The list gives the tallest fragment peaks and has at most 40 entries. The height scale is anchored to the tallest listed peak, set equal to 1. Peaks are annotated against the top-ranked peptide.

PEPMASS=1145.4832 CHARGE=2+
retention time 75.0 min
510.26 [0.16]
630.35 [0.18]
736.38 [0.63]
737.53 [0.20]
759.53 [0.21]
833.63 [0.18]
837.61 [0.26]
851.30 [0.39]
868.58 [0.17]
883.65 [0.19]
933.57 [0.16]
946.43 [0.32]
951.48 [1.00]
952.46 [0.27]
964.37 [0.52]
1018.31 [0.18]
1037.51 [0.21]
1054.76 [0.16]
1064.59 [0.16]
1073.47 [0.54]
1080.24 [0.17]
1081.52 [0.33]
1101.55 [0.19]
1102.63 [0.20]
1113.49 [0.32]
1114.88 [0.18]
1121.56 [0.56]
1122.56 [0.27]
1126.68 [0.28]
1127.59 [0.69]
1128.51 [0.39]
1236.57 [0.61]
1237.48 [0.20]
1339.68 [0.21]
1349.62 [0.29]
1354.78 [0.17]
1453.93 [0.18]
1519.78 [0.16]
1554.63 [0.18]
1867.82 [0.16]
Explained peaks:
  510.26 y(4)
  736.38 y(6)
  837.61 y(7)
  951.48 y(8)
  1064.59 y(9)
  1121.56 y(10)
  1236.57 y(11)
  1349.62 y(12)
  1339.68 b(11)
  1554.63 b(13)
  1037.51 b(8)-NH3
  737.53 y(6) isotope
  952.46 y(8) isotope
  1122.56 y(10) isotope
  1237.48 y(11) isotope
Rank 1: LDYC[Carbamidomethyl]N[Deamidated]NC[Carbamidomethyl]IDGINTPEAYEK
P(correct): 50%
Other candidates: LDYC[Carbamidomethyl]NN[Deamidated]C[Carbamidomethyl]IDGINTPEAYEK [35%]
Localization is not certain.

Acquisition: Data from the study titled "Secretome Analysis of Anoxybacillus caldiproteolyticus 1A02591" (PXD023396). The sample was obtained from Thermaerobacillus caldiproteolyticus. Culture supernatant after 12 h at 55°C in casein medium; proteins precipitated with TCA/acetone, denatured in guanidine-HCl, reduced, alkylated, trypsin digested, ZipTip C18 desalted; LC-MS/MS on LTQ Orbitrap Elite. Recorded for this sample: strain: 1A02591; material: culture supernatant (secretome); medium: casein medium (0.3% casein, 0.2% yeast extract, artificial seawater, pH 7.5); time: 12 h growth at 55°C; extract: TCA/acetone precipitated proteins, trypsin digest; genome: JAEILW000000000. The peptides result from digestion with trypsin. Fragment spectra were generated by CID and measured on LTQ Orbitrap Elite. The fragment scans are low resolution (about ±0.5 m/z).